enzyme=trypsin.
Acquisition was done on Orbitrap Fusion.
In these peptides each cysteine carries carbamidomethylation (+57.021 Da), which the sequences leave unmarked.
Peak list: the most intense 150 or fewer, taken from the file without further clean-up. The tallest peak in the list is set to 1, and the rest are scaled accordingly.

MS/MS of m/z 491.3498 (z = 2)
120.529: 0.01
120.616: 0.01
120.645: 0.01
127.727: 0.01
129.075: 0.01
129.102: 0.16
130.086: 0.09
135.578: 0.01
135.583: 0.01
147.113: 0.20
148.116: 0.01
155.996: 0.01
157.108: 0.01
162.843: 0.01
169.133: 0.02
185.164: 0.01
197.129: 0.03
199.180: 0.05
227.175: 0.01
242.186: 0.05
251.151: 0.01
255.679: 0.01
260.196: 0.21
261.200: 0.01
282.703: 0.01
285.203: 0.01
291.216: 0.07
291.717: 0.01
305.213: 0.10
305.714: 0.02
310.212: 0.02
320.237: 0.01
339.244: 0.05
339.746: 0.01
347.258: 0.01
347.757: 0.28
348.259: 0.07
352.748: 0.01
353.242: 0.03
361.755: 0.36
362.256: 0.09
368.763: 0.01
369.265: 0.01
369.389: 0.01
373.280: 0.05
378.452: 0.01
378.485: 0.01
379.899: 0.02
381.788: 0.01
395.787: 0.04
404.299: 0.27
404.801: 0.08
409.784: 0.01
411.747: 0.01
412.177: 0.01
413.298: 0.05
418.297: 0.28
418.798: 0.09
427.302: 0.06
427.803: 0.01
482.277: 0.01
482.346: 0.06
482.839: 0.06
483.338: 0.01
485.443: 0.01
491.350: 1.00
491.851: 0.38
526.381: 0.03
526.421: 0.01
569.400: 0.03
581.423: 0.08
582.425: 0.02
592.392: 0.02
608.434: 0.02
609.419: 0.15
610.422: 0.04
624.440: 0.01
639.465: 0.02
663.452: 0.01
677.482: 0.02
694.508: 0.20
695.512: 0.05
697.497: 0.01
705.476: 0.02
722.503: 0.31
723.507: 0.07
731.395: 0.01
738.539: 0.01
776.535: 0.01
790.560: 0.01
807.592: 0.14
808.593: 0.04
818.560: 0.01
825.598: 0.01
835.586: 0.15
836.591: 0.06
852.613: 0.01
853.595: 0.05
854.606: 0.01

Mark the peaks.
m/z 147.113: y1 +K
m/z 260.196: y2 +L
m/z 373.280: y3 +I
m/z 569.400: y5 +PV
m/z 697.497: y6 +K
m/z 825.598: y7 +K
m/z 285.203: b2 +RK
m/z 413.298: b3 +K
m/z 255.679: b4++ +P
m/z 609.419: b5 +V
m/z 305.213: b5++
m/z 722.503: b6 +I
m/z 361.755: b6++
m/z 835.586: b7 +L
m/z 418.297: b7++
m/z 129.102: y1-H2O
m/z 130.086: y1-NH3
m/z 242.186: y2-H2O
m/z 592.392: b5-NH3
m/z 705.476: b6-NH3
m/z 352.748: b6-H2O++
m/z 353.242: b6-NH3++
m/z 818.560: b7-NH3
m/z 409.784: b7-NH3++
m/z 581.423: a5
m/z 694.508: a6
m/z 807.592: a7
m/z 482.346: prec-H2O++
m/z 482.839: prec-NH3++
m/z 491.350: prec++
m/z 169.133: int PV-CO
m/z 197.129: int PV
m/z 199.180: int IL-CO
m/z 227.175: int IL
m/z 310.212: int PVI
m/z 148.116: y1 isotope
m/z 261.200: y2 isotope
m/z 305.714: b5++ isotope
m/z 362.256: b6++ isotope
m/z 418.798: b7++ isotope
m/z 483.338: prec-NH3++ isotope
m/z 491.851: prec++ isotope
m/z 582.425: a5 isotope
m/z 610.422: b5 isotope
m/z 695.512: a6 isotope
m/z 723.507: b6 isotope
m/z 808.593: a7 isotope
m/z 836.591: b7 isotope

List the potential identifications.
- RKKPVILK: 0.99

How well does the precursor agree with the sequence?
The error is -0.8 ppm relative to the theoretical m/z of 491.3502.

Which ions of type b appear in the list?
b2, b3, b4, b5, b6 and b7.

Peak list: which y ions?
y1, y2, y3, y5, y6 and y7.

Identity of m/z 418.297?
At m/z 418.297 the ion is b7++, which denotes the first 7 residues (RKKPVIL), charge 2+.